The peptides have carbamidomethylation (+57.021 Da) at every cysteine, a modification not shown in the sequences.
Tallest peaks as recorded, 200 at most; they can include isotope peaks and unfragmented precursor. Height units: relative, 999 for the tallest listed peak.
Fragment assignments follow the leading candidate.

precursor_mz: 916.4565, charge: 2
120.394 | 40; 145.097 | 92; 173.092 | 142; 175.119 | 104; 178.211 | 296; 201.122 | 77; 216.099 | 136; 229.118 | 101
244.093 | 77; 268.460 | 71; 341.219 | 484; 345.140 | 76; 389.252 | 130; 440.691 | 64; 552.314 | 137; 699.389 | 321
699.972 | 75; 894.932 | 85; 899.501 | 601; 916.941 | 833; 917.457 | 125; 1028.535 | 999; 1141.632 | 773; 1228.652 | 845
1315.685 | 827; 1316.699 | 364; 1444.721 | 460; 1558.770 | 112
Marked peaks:
145.10,a2
173.09,b2
175.12,y1
201.12,internal SI
216.10,internal TN
244.09,internal NE
345.14,internal TNE
389.25,y3
552.31,y4
699.39,y5
899.50,y7
1028.54,y8
1141.63,y9
1228.65,y10
1315.69,y11
1316.70,y11 iso1
1444.72,y12
1558.77,y13
Putative IDs:
1) TATNESSIESIFYITR	firm
PTMs: none | Elemental formula: C80H126N20O29 | Mass error: -0.8 ppm | Cleavages seen: 12 of 15 | Residues whose order the peaks leave open: T1-A2, S10-I11, I14-T15

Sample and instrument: Species in the dataset: Spodoptera frugiperda and Trichoplusia ni. Experimental condition: strain: High Five; material: cells; extract: tryptic peptides, high pH reversed-phase prefractionated; method: MaxQuant Andromeda peak list, HCD FTMS. The proteins were cleaved with trypsin. Note that fragments of known charge are reported as if singly charged.